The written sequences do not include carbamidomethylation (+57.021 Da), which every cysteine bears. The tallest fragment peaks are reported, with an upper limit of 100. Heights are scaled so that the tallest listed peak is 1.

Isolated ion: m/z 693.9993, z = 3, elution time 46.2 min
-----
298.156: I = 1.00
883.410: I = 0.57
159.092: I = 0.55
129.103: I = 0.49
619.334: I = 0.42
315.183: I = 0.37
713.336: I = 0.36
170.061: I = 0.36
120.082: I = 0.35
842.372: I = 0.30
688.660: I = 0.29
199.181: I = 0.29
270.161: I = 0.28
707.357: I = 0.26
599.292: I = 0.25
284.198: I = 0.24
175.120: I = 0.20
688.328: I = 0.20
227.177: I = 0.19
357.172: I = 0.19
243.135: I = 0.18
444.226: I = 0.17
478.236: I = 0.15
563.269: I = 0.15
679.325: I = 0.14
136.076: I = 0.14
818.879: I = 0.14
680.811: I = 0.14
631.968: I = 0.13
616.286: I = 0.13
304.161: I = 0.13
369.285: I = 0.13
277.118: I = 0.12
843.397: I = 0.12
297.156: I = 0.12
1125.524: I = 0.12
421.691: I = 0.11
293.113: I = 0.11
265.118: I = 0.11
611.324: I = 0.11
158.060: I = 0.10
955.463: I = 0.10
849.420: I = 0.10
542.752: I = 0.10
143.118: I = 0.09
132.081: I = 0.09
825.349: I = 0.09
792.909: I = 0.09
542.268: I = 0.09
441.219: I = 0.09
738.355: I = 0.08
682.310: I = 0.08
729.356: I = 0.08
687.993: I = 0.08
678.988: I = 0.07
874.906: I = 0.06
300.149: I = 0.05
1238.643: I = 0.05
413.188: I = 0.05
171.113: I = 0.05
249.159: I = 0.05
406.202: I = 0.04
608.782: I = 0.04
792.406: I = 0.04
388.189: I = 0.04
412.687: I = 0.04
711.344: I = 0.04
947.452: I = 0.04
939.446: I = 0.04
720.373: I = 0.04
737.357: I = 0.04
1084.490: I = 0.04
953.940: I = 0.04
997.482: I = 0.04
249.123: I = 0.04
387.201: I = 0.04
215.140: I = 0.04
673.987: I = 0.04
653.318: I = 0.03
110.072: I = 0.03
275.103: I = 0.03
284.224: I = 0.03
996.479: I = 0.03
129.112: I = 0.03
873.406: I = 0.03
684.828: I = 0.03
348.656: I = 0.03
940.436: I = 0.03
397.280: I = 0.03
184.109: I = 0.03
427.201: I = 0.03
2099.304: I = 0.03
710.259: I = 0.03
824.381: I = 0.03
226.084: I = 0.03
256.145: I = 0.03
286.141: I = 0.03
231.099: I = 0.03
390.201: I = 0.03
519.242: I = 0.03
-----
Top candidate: WKEYLEFEIENGTHER (99%)
Formula: C94H134N24O30; Theoretical neutral mass: 2078.9698 Da; Precursor mass error: +3.0 ppm; Protein match: Pre-mRNA-processing factor 39 (PRPF39, Q86UA1); Organism: Homo sapiens; Observed mass: 2078.976 Da; Residues whose order the peaks leave open: none
Fragment ions:
175.120: y1 +R
304.161: y2 +E
441.219: y3 +H
542.268: y4 +T
599.292: y5 +G
300.149: y5++
713.336: y6 +N
357.172: y6++
842.372: y7 +E
421.691: y7++
955.463: y8 +I
478.236: y8++
1084.490: y9 +E
542.752: y9++
616.286: y10++ +F
680.811: y11++ +E
737.357: y12++ +L
818.879: y13++ +Y
883.410: y14++ +E
947.452: y15++ +K
631.968: y15+++
315.183: b2 +WK
444.226: b3 +E
720.373: b5 +YL
849.420: b6 +E
996.479: b7 +F
1125.524: b8 +E
563.269: b8++
348.656: y6-NH3++
824.381: y7-H2O
825.349: y7-NH3
412.687: y7-H2O++
874.906: y14-NH3++
298.156: b2-NH3
427.201: b3-NH3
687.993: precursor-H2O+++
688.328: precursor-NH3+++
215.140: int LE-CO
243.135: int LE
249.123: int EF-CO
265.118: int EY-CO
275.103: int EY-H2O
277.118: int EF
293.113: int EY
390.201: int LEF
110.072: imm(H)
120.082: imm(F)
136.076: imm(Y)
159.092: imm(W)
688.660: precursor-NH3+++ iso1
997.482: b7 iso1

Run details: Organism(s): Homo sapiens. Acquired with HCD fragmentation.